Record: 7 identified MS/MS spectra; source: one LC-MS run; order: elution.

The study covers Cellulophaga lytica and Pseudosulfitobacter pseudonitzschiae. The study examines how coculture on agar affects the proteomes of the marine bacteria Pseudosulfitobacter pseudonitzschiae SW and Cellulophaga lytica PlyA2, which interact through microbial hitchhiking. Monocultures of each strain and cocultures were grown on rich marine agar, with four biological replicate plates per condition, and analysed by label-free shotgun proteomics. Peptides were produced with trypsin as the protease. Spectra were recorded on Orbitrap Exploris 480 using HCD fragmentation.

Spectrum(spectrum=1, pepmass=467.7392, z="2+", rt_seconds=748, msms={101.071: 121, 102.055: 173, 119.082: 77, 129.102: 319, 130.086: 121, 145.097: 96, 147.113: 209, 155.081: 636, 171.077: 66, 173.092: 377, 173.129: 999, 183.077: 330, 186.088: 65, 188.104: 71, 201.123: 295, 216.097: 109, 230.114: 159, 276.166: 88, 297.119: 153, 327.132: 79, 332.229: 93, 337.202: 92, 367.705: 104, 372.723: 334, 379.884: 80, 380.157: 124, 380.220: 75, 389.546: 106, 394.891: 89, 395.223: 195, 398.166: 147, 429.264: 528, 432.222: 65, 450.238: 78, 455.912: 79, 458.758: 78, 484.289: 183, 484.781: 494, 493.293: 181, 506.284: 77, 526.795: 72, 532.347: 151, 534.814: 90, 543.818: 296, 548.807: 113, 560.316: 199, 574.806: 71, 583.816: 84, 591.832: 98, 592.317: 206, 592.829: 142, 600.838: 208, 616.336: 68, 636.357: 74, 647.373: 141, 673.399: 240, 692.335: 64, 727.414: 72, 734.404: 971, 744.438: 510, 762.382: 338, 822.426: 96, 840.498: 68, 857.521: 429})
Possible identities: {"ATGINEAMK": "99%"}
Theoretical neutral mass: 933.4590 Da
Error: +5.2 ppm
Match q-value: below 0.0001
Stretches of unproven order: I4-M8
Assigned peaks: [(102.055, "imm(E)"), (129.102, "y1-H2O"), (130.086, "y1-NH3"), (145.097, "a2"), (147.113, "y1"), (155.081, "b2-H2O"), (173.092, "b2"), (230.114, "b3"), (432.222, "y8++"), (762.382, "y7")]
Another precursor seems to contribute: SLSDSLKGK, 2+, precursor 467.76. Ions: b2 201.123, y3 332.229, y5 532.347, y6 647.373, y7 734.404

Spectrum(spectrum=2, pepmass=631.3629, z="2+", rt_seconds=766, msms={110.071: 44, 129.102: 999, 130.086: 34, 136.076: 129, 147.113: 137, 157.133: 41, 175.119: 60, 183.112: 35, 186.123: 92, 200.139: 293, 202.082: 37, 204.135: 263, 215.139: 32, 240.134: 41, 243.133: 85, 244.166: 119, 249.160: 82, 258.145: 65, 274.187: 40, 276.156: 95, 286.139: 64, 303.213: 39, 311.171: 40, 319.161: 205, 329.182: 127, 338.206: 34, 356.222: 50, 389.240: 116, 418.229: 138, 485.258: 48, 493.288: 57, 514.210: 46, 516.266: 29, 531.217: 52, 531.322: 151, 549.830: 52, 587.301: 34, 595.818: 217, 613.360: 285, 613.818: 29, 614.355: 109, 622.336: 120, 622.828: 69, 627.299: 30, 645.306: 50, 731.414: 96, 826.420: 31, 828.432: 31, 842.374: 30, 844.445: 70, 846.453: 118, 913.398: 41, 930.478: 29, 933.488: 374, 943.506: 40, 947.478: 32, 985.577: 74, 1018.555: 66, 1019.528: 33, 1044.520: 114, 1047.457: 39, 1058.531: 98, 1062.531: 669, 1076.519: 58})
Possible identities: {"YLGDKAKELPK": "90%"}
Theoretical neutral mass: 1260.7078 Da
Error: +2.7 ppm
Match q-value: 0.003
Stretches of unproven order: G3-L9
Assigned peaks: [(129.102, "y1-H2O"), (130.086, "y1-NH3"), (136.076, "imm(Y)"), (147.113, "y1"), (244.166, "y2"), (249.160, "a2"), (493.288, "y9++"), (549.830, "y10++"), (985.577, "y9"), (1018.555, "b9")]
Another precursor seems to contribute: AKESDTVLVDGK, 2+, precursor 631.34. Ions: b2 200.139, y2 204.135, y3 319.161, b3 329.182, y4 418.229, b8 844.445, y8 846.453, y9 933.488, b9 943.506, b10 1058.531, y10 1062.531

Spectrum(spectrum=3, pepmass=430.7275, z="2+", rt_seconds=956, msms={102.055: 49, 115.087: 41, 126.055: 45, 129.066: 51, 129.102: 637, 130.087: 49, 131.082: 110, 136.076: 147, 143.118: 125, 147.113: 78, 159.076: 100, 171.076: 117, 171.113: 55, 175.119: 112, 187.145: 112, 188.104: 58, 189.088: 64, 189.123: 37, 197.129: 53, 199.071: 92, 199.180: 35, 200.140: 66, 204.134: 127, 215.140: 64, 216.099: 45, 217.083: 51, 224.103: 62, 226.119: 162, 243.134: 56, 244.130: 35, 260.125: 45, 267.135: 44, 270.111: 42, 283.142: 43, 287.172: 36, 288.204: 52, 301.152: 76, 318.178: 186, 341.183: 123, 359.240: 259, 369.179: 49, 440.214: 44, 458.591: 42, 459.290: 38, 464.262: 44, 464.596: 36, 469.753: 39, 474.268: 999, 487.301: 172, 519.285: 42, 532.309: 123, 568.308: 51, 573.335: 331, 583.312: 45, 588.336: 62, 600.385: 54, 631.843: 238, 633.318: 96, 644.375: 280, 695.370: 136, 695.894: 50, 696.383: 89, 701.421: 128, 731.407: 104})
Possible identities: {"ESAVDAIR": "99%"}
Theoretical neutral mass: 859.4399 Da
Error: +0.6 ppm
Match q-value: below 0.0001
Stretches of unproven order: none
Assigned peaks: [(102.055, "a1"), (175.119, "y1"), (189.088, "a2"), (199.071, "b2-H2O"), (217.083, "b2"), (260.125, "a3"), (270.111, "b3-H2O"), (287.172, "y5++"), (288.204, "y2"), (359.240, "y3"), (369.179, "b4-H2O"), (474.268, "y4"), (573.335, "y5"), (644.375, "y6"), (731.407, "y7")]

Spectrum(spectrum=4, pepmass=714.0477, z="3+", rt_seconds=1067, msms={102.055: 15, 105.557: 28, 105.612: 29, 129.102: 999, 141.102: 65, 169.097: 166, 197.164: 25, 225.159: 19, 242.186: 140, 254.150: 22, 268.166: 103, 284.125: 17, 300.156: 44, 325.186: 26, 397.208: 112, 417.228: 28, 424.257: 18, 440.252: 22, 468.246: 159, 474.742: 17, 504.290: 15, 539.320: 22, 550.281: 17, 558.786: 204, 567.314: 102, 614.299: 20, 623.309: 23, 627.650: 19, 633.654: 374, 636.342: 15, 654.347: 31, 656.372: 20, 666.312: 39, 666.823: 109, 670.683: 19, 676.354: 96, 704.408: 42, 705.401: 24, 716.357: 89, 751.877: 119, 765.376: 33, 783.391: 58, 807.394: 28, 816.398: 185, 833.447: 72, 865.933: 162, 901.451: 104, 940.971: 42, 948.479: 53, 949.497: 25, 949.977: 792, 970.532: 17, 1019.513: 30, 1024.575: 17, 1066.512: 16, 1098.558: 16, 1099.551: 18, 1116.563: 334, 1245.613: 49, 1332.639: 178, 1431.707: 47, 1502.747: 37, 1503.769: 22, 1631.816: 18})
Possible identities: {"IKPAVEAVSEPADESLRNSK": "99%"}
Theoretical neutral mass: 2139.1172 Da
Error: +1.9 ppm
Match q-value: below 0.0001
Stretches of unproven order: S15-L16, R17-K20
Assigned peaks: [(102.055, "imm(E)"), (129.102, "y1-H2O"), (141.102, "int(PA-CO)"), (169.097, "int(PA)"), (225.159, "b2-NH3"), (242.186, "b2"), (268.166, "int(PAV)"), (284.125, "int(PAD)"), (300.156, "int(AVE)"), (397.208, "int(PAVE)"), (417.228, "y7++"), (468.246, "int(PAVEA)"), (474.742, "y8++"), (504.290, "y4"), (558.786, "y10++"), (567.314, "int(PAVEAV)"), (614.299, "y11-H2O++"), (623.309, "y11++"), (633.654, "y18+++"), (654.347, "b13++"), (666.823, "y12++"), (676.354, "y19+++"), (704.408, "y6"), (716.357, "y13++"), (751.877, "y14++"), (807.394, "y15-H2O++"), (816.398, "y15++"), (833.447, "y7"), (865.933, "y16++"), (901.451, "y17++"), (940.971, "y18-H2O++"), (948.479, "y8"), (949.977, "y18++"), (1019.513, "y9"), (1024.575, "b10"), (1098.558, "y10-H2O"), (1116.563, "y10"), (1245.613, "y11"), (1332.639, "y12"), (1431.707, "y13"), (1502.747, "y14")]

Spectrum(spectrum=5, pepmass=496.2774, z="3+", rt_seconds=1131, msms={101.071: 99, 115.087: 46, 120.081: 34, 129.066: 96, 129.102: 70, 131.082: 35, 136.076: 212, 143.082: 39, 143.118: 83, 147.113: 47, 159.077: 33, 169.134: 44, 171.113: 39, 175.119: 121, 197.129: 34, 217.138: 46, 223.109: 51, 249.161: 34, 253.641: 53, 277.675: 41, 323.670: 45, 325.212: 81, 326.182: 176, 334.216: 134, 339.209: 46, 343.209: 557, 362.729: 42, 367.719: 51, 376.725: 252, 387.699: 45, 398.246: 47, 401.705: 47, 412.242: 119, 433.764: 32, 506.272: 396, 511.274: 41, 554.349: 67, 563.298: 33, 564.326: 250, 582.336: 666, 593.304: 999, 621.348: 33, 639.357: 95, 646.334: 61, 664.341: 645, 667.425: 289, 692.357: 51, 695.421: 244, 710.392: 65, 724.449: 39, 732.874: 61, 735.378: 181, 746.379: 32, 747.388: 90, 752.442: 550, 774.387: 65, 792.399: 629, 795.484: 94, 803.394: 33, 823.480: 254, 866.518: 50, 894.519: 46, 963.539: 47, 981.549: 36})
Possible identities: {"LRAPGSIGAASYPAR": "99%"}
Theoretical neutral mass: 1485.8052 Da
Error: +3.5 ppm
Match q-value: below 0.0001
Stretches of unproven order: L1-S6, P13-A14
Assigned peaks: [(101.071, "int(GA-CO)"), (115.087, "int(AA-CO)"), (129.066, "int(GA)"), (131.082, "int(AS-CO)"), (136.076, "imm(Y)"), (143.082, "int(AA)"), (143.118, "int(IG-CO)"), (159.077, "int(AS)"), (171.113, "int(IG)"), (175.119, "y1"), (253.641, "y4++"), (323.670, "y6-H2O++"), (326.182, "y3-NH3"), (339.209, "b7-H2O++"), (343.209, "y3"), (367.719, "b8-H2O++"), (376.725, "b8++"), (387.699, "y8-H2O++"), (412.242, "b9++"), (506.272, "y4"), (564.326, "b6-H2O"), (582.336, "b6"), (593.304, "y5"), (646.334, "y6-H2O"), (664.341, "y6"), (667.425, "a7"), (695.421, "b7"), (724.449, "a8"), (735.378, "y7"), (752.442, "b8"), (774.387, "y8-H2O"), (792.399, "y8"), (795.484, "a9"), (823.480, "b9"), (866.518, "a10"), (894.519, "b10"), (963.539, "b11-H2O"), (981.549, "b11")]

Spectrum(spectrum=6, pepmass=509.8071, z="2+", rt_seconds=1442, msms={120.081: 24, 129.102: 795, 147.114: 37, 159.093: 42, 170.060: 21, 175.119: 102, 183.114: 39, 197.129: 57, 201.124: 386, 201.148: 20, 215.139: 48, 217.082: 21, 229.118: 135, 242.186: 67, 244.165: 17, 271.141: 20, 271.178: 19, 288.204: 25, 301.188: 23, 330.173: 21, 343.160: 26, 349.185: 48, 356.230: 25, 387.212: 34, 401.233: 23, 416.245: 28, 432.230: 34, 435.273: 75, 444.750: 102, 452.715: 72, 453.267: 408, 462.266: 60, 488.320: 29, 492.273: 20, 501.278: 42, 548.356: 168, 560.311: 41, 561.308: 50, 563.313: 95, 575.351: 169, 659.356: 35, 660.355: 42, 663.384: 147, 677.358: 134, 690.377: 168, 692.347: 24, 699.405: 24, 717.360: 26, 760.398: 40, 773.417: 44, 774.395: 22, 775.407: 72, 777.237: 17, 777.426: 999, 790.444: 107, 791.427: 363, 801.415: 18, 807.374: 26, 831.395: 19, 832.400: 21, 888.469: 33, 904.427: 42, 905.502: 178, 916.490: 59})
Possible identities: {"IKNDLFLR": "99%"}
Theoretical neutral mass: 1017.5971 Da
Error: +2.5 ppm
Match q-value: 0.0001
Stretches of unproven order: none
Assigned peaks: [(120.081, "imm(F)"), (175.119, "y1"), (242.186, "b2"), (271.178, "y2-NH3"), (288.204, "y2"), (343.160, "int(NDL)"), (356.230, "b3"), (435.273, "y3"), (444.750, "y7-NH3++"), (453.267, "y7++"), (548.356, "y4"), (663.384, "y5"), (760.398, "y6-NH3"), (777.426, "y6")]
Another precursor seems to contribute: DLTDSTVLR, 2+, precursor 510.27. Ions: b2 229.118, y4 488.320, y5 575.351, y6 690.377, y7 791.427

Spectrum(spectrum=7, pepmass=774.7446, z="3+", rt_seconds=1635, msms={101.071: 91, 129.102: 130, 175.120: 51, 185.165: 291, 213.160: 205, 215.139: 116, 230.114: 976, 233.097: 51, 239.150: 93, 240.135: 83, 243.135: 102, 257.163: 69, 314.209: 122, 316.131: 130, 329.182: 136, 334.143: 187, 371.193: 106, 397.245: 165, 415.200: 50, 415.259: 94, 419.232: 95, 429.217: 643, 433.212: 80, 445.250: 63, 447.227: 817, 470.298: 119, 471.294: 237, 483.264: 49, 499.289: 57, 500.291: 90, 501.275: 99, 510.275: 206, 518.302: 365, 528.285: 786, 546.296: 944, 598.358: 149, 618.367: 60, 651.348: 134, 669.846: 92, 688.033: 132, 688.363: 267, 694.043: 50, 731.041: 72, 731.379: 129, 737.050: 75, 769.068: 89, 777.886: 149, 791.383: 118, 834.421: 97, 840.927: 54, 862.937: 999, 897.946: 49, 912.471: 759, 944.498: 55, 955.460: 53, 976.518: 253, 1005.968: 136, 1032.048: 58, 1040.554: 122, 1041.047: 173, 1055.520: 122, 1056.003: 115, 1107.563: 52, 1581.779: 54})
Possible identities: {"IEQKVGLTDVTLEYSRPSMR": "90%"}
Theoretical neutral mass: 2321.2049 Da
Error: +3.0 ppm
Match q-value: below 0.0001
Stretches of unproven order: T8-D9, V10-M19
Assigned peaks: [(101.071, "imm(Q)"), (175.120, "y1"), (215.139, "a2"), (243.135, "b2"), (314.209, "int(VTL)"), (316.131, "int(PSM)"), (371.193, "b3"), (471.294, "a4"), (499.289, "b4"), (598.358, "b5"), (651.348, "y17+++"), (669.846, "y11++"), (737.050, "y19+++"), (769.068, "precursor-NH3+++"), (777.886, "y13++"), (834.421, "y14++"), (862.937, "y15++"), (912.471, "y16++"), (976.518, "y17++"), (1040.554, "y18++"), (1041.047, "y18++ M+1")]